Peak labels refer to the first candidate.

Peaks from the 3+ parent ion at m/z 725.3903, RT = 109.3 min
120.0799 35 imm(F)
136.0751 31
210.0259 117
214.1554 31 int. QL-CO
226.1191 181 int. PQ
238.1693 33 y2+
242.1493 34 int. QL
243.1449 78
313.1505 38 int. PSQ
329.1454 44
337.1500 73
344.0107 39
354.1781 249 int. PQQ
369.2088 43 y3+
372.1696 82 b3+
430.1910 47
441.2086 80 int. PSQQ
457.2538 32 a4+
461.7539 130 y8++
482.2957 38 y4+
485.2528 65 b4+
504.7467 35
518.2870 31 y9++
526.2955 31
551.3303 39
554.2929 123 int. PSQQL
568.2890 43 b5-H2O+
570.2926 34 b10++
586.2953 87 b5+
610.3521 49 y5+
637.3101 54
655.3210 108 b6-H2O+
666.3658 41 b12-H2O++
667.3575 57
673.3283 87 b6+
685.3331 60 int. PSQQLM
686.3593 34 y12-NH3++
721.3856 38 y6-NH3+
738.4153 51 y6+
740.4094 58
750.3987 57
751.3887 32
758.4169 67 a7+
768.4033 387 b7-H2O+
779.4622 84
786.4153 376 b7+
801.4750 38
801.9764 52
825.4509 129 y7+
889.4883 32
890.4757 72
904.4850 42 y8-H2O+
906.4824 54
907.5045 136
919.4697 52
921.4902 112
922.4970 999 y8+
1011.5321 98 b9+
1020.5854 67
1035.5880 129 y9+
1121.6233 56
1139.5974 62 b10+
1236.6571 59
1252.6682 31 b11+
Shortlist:
1) FSHLTSLPQQLPSQQLMSK[Label:2H(4)], probability 0.99
Mods: a SILAC label on K19
Calculated monoisotopic mass: 2173.1503 Da
Bond coverage: 14 of 18
From protein: La-related protein 1 (LARP1, Q6PKG0)
Protein positions: 579-597
Taxon: Homo sapiens
Order taken from the database: F1-H3, P8-Q9, S18-K19

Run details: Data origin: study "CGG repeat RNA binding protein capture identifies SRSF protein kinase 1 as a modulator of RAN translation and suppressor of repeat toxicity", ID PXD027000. The sample was taken from Homo sapiens. Cleaved with trypsin. The mass spectrometer used was Orbitrap Fusion, with HCD as the fragmentation method.